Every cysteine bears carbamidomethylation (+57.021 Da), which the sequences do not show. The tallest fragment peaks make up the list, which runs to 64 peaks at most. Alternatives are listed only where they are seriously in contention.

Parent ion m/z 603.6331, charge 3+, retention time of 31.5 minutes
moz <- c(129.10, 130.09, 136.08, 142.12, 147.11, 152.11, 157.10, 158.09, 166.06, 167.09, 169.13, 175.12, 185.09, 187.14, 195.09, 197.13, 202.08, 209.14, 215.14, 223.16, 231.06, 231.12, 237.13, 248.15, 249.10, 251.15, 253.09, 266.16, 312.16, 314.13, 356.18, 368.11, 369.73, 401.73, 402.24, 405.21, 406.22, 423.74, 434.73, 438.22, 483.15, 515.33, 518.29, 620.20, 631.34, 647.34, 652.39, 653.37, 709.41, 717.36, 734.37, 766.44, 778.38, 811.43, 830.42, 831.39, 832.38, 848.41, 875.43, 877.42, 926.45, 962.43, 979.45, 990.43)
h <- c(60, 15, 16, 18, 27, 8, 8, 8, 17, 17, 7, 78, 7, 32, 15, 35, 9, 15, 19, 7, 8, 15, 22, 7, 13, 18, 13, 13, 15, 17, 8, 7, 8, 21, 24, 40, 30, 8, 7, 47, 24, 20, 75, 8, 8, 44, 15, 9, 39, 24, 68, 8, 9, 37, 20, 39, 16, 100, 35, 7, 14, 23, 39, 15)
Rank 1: KKM[+15.9949]PSEIMNSELTER (very high)
Calculated monoisotopic mass: 1807.8808 Da
Share of listed intensity explained: 52%
Bond coverage: 10 of 14
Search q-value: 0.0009
Neutral mass: 1807.877 Da
Ion assignments: y1 at 175.12, y3 at 405.21, y4 at 518.29, y5 at 647.34, y6 at 734.37, y7 at 848.41, y8 at 979.45, b2(2+) at 129.10, b4(2+) at 251.15, b6 at 717.36, y1-NH3 at 158.09, y7-NH3 at 831.39, y8-NH3 at 962.43, y14-NH3(2+) at 832.38, int(PS-CO) at 157.10, int(PS) at 185.09, int(LT-CO) at 187.14, int(LT-H2O) at 197.13, int(NS) at 202.08, int(LT) at 215.14, int(PSE) at 314.13

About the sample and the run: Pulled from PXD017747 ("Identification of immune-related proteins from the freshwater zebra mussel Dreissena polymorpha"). Organism of origin: Dreissena polymorpha. Hemolymph centrifuged into hemocytes (Tri-reagent extraction) and plasma (acetone precipitation); short SDS-PAGE migration, single band, trypsin digestion; nanoLC C18 90 min gradient, Q Exactive HF data-dependent Top20, spectral counting. Proteolysis: trypsin. Instrument of acquisition: Q Exactive HF.